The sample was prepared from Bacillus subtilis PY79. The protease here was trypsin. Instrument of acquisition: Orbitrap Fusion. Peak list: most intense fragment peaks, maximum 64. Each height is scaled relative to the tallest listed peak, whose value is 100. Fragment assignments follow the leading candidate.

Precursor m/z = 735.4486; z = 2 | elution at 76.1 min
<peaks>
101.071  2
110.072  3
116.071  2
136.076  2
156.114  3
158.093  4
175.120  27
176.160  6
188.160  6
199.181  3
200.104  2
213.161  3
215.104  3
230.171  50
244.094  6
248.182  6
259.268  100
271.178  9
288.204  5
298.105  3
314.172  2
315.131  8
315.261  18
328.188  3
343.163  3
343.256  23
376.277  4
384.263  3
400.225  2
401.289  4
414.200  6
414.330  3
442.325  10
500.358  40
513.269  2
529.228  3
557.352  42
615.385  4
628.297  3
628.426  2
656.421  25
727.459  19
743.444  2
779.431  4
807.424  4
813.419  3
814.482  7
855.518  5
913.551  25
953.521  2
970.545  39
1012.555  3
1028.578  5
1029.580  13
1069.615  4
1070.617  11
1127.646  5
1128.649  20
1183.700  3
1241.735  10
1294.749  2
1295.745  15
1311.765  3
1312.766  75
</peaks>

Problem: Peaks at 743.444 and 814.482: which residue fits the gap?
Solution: A residue mass of 71.037, that of alanine (A), matches the observed gap of 71.038.

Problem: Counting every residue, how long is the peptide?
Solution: Residues: 11.

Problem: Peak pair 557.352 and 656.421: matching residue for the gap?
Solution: The observed gap, 99.069, agrees with the residue mass of valine (V), 99.068.

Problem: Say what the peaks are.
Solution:
y1 +R 175.12
y2 +I 288.20
y3 +I 401.29
y4 +V 500.36
y5 +D 615.39
y6 +Q 743.44
y7 +A 814.48
y8 +V 913.55
y9 +D 1028.58
y10 +V 1127.65
b1 +(tmt)-L 343.26
b2 +V 442.33
b3 +D 557.35
b4 +V 656.42
b5 +A 727.46
b6 +Q 855.52
b7 +D 970.55
b8 +V 1069.62
y1-NH3 158.09
y2-NH3 271.18
y3-NH3 384.26
b7-NH3 953.52
a1 315.26
a2 414.33
a4 628.43
int AQ 200.10
int VI 213.16
int VD 215.10
int QD 244.09
int VDV 314.17
int AQD 315.13
int DVI 328.19
int QDV 343.16
int DVAQ 414.20
imm(Q) 101.07
intact tag 230.17

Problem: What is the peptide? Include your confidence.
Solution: (tmt)-LVDVAQDVIIR [99%]